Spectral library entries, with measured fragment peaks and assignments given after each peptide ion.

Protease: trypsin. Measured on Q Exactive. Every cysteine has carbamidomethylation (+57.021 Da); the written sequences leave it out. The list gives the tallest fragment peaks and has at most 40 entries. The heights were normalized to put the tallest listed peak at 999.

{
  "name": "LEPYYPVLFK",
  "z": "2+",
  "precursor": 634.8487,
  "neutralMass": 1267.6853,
  "mz": [513.790, 603.389, 766.453, 233.130, 215.140, 261.125, 1026.572, 929.517, 129.103, 243.135, 136.076, 120.082, 829.444, 147.114, 424.189, 185.166, 294.183, 102.056, 733.397, 620.311, 372.227, 407.265, 705.402, 256.168, 210.027, 130.087, 310.212, 729.401, 197.130, 213.160, 649.340, 327.204, 828.390, 880.457, 457.282, 175.120, 631.390, 705.884, 173.094, 279.013],
  "y": [999, 978, 836, 831, 803, 658, 536, 514, 468, 451, 371, 350, 340, 315, 272, 268, 195, 184, 183, 166, 158, 144, 142, 142, 136, 133, 133, 132, 125, 121, 106, 105, 91, 89, 86, 86, 84, 79, 72, 70],
  "ion": ["y8++", "y5", "y6", "PY-CO internal", "a2", "PY internal", "y8", "y7", "y1-H2O", "b2", "imm. Y", "imm. F", "", "y1", "PYY internal", "VL-CO internal", "y2", "imm. E", "PYYPVL internal", "PYYPV internal", "", "y3", "", "", "", "y1-NH3", "PVL internal", "", "PV internal", "VL internal", "", "", "", "", "PVLF internal", "", "", "", "", ""]
}
Chance of being right: 99%